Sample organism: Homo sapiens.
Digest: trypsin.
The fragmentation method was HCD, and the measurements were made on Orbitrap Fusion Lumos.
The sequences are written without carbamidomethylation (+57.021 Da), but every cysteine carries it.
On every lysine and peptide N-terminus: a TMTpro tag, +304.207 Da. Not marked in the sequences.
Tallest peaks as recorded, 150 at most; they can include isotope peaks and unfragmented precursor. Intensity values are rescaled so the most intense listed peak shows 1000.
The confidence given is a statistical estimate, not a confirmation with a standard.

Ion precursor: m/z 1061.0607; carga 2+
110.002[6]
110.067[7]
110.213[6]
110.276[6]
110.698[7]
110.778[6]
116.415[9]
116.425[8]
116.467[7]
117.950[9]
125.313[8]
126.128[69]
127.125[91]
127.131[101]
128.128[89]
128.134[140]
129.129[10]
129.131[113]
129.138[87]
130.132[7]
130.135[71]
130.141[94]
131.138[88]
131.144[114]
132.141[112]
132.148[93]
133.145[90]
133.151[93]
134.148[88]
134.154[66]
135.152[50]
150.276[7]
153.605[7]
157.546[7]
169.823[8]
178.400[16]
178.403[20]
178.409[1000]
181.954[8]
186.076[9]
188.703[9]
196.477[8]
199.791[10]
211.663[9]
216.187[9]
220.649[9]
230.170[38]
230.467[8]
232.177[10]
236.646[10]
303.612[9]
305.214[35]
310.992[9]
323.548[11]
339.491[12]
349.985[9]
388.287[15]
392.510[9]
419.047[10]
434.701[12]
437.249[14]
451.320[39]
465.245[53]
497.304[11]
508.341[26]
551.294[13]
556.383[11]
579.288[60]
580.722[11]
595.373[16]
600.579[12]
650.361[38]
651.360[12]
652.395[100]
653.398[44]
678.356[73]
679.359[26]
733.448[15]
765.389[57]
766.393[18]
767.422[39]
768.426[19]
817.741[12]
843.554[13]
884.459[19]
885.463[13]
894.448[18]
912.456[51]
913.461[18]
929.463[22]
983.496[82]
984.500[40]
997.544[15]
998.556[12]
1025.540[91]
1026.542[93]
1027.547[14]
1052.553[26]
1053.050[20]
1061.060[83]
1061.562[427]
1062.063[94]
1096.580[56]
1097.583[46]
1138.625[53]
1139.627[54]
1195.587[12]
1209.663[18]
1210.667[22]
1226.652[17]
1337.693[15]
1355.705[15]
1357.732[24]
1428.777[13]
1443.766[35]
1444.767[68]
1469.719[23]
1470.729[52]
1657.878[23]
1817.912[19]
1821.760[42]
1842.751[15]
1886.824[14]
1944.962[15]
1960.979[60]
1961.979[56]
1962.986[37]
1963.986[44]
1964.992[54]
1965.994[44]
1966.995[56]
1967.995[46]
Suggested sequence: CNVSFLLSEDGSGK, probability 0.99
Mods: only the fixed ones; Bond coverage: 12 of 13; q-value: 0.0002; Protein: Hexokinase-1 (HK1, P19367); Residues: 886-899; Order not shown by the fragments: S8-E9
Annotated peaks: y1 451.320, y2 508.341, y3 595.373, y4 652.395, y5 767.422, y7 983.496, y8 1096.580, y9 1209.663, y11 1443.766, b1 465.245, b2 579.288, b3 678.356, b4 765.389, b5 912.456, b6 1025.540, b7 1138.625, b10 1469.719, b5-H2O 894.448, a1 437.249, a2 551.294, a3 650.361, a5 884.459, a6 997.544, precursor-NH3(2+) 1052.553, precursor(2+) 1061.060, tag ion 305.214, reporter ion 126.128, reporter ion 127.125, reporter ion 127.131, reporter ion 128.128, reporter ion 128.134, reporter ion 129.129, reporter ion 129.131, reporter ion 129.138, reporter ion 130.132, reporter ion 130.135, reporter ion 130.141, reporter ion 131.138, reporter ion 131.144, reporter ion 132.141, reporter ion 132.148, reporter ion 133.145, reporter ion 133.151, reporter ion 134.148, reporter ion 134.154, reporter ion 135.152, a3 M+1 651.360, y4 M+1 653.398, b3 M+1 679.359, b4 M+1 766.393, y5 M+1 768.426, a5 M+1 885.463, b5 M+1 913.461, y7 M+1 984.500, a6 M+1 998.556, b6 M+1 1026.542, b6 M+2 1027.547, precursor-NH3(2+) M+1 1053.050, y8 M+1 1097.583, b7 M+1 1139.627, y9 M+1 1210.667